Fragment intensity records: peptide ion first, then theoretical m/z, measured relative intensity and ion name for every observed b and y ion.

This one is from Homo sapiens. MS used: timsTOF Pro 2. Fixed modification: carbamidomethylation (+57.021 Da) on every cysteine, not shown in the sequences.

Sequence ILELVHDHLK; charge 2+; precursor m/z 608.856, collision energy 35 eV
> 260.20,729 [y2]
> 356.22,999 [b3]
> 512.28,635 [y4]
> 649.34,503 [y5]
> 820.46,328 [b7]
> 861.49,882 [y7]
> 957.52,175 [b8]
> 990.54,868 [y8]

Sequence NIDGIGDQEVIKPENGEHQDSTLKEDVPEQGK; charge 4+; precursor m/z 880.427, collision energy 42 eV
> 343.16,999 [b3]
> 513.27,480 [b5]
> 558.29,983 [y5]
> 657.36,589 [y6]
> 772.38,658 [y7]
> 1029.52,380 [y9]
> 1119.02,805 [y20++]
> 1309.64,318 [b24++]

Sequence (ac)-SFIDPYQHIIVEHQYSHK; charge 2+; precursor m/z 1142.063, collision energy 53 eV
> 284.17,231 [y2]
> 371.20,418 [y3]
> 390.20,506 [b3]
> 505.23,687 [b4]
> 534.27,999 [y4]
> 662.33,387 [y5]
> 799.38,861 [y6]
> 928.43,905 [y7]
> 1027.50,169 [y8]
> 1030.46,599 [b8]
> 1140.58,412 [y9]
> 1143.55,431 [b9]
> 1253.66,200 [y10]
> 1256.63,418 [b10]

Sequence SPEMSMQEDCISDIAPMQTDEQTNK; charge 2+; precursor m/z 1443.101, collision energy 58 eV
> 362.20,62 [y3]
> 445.18,825 [b4]
> 663.25,486 [b6]
> 734.33,236 [y6]
> 791.31,590 [b7]
> 835.38,999 [y7]
> 920.35,465 [b8]
> 963.44,923 [y8]
> 1035.38,354 [b9]
> 1191.53,576 [y10]
> 1262.57,395 [y11]
> 1694.67,180 [b15]

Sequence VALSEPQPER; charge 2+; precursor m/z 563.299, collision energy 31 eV
> 401.21,732 [y3]
> 500.27,486 [b5]
> 626.33,884 [y5]
> 755.37,659 [y6]
> 842.40,931 [y7]
> 955.48,999 [y8]
> 1026.52,314 [y9]

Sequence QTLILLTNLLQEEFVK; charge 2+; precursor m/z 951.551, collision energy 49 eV
> 343.20,999 [b3]
> 393.25,548 [y3]
> 456.28,850 [b4]
> 522.29,451 [y4]
> 569.37,367 [b5]
> 651.33,334 [y5]
> 682.45,234 [b6]
> 779.39,342 [y6]
> 783.50,201 [b7]
> 892.48,451 [y7]
> 897.54,133 [b8]
> 1005.56,350 [y8]
> 1119.60,161 [y9]
> 1220.65,242 [y10]
> 1251.77,85 [b11]
> 1333.74,48 [y11]
> 1446.82,238 [y12]
> 1559.90,310 [y13]